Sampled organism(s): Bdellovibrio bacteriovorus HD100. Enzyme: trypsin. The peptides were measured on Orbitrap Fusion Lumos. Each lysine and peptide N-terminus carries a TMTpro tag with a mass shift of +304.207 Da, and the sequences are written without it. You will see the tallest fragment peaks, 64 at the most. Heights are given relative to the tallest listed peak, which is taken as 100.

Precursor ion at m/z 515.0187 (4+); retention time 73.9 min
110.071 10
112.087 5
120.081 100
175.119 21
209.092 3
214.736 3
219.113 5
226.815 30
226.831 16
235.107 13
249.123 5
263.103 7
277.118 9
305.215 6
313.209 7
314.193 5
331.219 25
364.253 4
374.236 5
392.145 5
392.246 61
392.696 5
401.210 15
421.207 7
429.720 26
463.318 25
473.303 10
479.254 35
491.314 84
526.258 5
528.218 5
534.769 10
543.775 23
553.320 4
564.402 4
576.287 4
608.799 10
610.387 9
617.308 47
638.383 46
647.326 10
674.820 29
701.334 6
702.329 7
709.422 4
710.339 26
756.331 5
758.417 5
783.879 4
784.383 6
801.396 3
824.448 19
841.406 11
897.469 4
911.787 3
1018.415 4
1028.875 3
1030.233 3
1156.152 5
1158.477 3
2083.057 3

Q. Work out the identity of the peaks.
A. 110.071 -> imm H, 112.087 -> imm R-NH3, 120.081 -> imm F, 175.119 -> y1, 219.113 -> int FA, 235.107 -> int DF-CO, 249.123 -> int FE-CO, 263.103 -> int DF, 277.118 -> int FE, 305.215 -> cleaved tag, 313.209 -> y2-H2O, 314.193 -> y2-NH3, 331.219 -> y2, 364.253 -> a1, 392.145 -> int DFE, 392.246 -> b1, 392.696 -> y6-NH3²⁺, 401.210 -> y6²⁺, 421.207 -> y7-NH3²⁺, 429.720 -> y7²⁺, 463.318 -> a2, 473.303 -> b2-H2O, 479.254 -> y8²⁺, 491.314 -> b2, 534.769 -> y9-H2O²⁺, 543.775 -> y9²⁺, 576.287 -> y4-NH3, 608.799 -> y10-NH3²⁺, 610.387 -> a3, 617.308 -> y10²⁺, 638.383 -> b3, 647.326 -> y5-NH3, 674.820 -> y11²⁺, 701.334 -> y12-H2O²⁺, 709.422 -> b4, 710.339 -> y12²⁺, 783.879 -> y13²⁺, 784.383 -> y6-NH3, 824.448 -> b5, 841.406 -> y7-NH3

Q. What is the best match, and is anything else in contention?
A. SVFADFEVGHAFDRR (prob. 99%)